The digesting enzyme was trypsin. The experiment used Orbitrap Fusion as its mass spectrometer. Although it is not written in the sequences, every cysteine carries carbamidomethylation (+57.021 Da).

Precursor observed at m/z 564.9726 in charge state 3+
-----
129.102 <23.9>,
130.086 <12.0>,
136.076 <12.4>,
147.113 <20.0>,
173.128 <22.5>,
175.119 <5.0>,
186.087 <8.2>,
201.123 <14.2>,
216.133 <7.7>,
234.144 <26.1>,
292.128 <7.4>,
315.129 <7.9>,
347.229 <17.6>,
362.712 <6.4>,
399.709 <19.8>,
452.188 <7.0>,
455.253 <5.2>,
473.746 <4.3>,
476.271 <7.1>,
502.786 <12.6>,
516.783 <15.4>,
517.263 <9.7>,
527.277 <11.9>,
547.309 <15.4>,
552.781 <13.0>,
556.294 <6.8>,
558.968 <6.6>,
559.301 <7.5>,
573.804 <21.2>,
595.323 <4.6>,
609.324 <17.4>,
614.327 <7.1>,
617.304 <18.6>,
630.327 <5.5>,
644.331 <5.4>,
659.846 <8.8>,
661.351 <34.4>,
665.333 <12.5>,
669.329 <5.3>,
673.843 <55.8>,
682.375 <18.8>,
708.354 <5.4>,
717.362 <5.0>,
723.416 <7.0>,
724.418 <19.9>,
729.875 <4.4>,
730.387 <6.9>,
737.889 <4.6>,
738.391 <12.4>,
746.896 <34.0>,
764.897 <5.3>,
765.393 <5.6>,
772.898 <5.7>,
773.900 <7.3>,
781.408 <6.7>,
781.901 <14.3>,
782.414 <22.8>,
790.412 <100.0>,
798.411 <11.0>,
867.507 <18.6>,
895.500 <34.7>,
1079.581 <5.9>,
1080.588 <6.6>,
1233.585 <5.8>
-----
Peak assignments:
m/z 147.113: y1
m/z 234.144: y2
m/z 347.229: y3
m/z 476.271: y4
m/z 547.309: y5
m/z 661.351: y6
m/z 798.411: y7
m/z 399.709: y7²⁺
m/z 1079.581: y10
m/z 682.375: y12²⁺
m/z 455.253: y12³⁺
m/z 746.896: y13²⁺
m/z 790.412: y14²⁺
m/z 527.277: y14³⁺
m/z 201.123: b2
m/z 614.327: b5
m/z 782.414: b7
m/z 895.500: b8
m/z 516.783: b9²⁺
m/z 573.804: b10²⁺
m/z 609.324: b11²⁺
m/z 673.843: b12²⁺
m/z 730.387: b13²⁺
m/z 773.900: b14²⁺
m/z 129.102: y1-H2O
m/z 130.086: y1-NH3
m/z 216.133: y2-H2O
m/z 737.889: y13-H2O²⁺
m/z 781.408: y14-H2O²⁺
m/z 781.901: y14-NH3²⁺
m/z 765.393: b7-NH3
m/z 665.333: b12-NH3²⁺
m/z 764.897: b14-H2O²⁺
m/z 173.128: a2
m/z 867.507: a8
m/z 558.968: precursor-H2O³⁺
m/z 559.301: precursor-NH3³⁺
m/z 186.087: internal NA
m/z 315.129: internal NAE
m/z 452.188: internal HNAE
m/z 1080.588: y10 iso1
Proposed peptide: LSEQRPALHNAELSK
Confidence: 0.99
Modifications: none
Molecular formula: C72H121N23O24
Intensity explained: 79%
Measured neutral mass: 1691.896 Da
Order not shown by the fragments: Q4-R5, P6-A7